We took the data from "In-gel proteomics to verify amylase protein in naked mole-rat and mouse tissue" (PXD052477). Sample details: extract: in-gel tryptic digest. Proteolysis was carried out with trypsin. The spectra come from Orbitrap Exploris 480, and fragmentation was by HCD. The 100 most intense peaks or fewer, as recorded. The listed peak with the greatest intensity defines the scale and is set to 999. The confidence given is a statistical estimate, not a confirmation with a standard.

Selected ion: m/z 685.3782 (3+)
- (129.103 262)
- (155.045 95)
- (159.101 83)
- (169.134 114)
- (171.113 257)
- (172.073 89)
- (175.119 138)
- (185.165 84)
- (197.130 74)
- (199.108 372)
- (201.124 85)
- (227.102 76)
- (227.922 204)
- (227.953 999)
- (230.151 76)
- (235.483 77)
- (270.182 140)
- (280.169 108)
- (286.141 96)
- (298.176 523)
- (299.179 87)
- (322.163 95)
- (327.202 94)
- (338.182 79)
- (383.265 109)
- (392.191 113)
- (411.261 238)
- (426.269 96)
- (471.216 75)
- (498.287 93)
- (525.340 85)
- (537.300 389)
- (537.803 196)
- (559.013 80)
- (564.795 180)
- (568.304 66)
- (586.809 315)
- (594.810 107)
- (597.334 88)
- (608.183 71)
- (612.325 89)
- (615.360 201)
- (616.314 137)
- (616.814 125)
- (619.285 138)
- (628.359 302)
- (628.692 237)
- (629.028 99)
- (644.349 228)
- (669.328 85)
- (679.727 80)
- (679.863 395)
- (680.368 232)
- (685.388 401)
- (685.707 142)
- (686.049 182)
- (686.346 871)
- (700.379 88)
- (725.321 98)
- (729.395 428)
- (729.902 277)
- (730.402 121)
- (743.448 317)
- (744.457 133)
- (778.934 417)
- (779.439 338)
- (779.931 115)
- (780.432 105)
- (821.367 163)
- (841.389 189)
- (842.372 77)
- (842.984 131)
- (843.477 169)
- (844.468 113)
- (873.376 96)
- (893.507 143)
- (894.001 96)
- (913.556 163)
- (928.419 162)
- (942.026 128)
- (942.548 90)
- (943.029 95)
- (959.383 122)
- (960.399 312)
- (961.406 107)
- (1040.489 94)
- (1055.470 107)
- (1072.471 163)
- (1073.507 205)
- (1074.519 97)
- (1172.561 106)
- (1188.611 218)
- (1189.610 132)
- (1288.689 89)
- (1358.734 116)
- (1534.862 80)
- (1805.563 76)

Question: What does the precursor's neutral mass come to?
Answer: 2053.113 Da, the result of (m/z minus 1.00728) times 3.

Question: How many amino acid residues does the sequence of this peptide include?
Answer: 19 residues long.

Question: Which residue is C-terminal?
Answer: R, that is, arginine.

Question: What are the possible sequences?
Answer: GNPTKVVAVDC[+57.0215]GIKNNVIR, very strong, 99%

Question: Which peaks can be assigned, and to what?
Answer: 175.119 y1 +R, 615.360 y5, 743.448 y6 +K, 913.556 y8 +GI, 537.300 y9++ +C[+57.0215], 1188.611 y10 +D, 594.810 y10++, 644.349 y11++ +V, 1358.734 y12 +A, 679.863 y12++, 729.395 y13++ +V, 778.934 y14++ +V, 842.984 y15++ +K, 893.507 y16++ +T, 942.026 y17++ +P, 628.359 y17+++, 172.073 b2 +GN, 597.334 b6, 155.045 b2-NH3, 270.182 internal VVA, 286.141 internal AVD, 327.202 internal PTK, 426.269 internal PTKV, 525.340 internal PTKVV, 537.803 y9++ iso1, 628.692 y17+++ iso1, 629.028 y17+++ iso2, 680.368 y12++ iso1, 729.902 y13++ iso1, 730.402 y13++ iso2, 744.457 y6 iso1, 779.439 y14++ iso1, 894.001 y16++ iso1, 1189.610 y10 iso1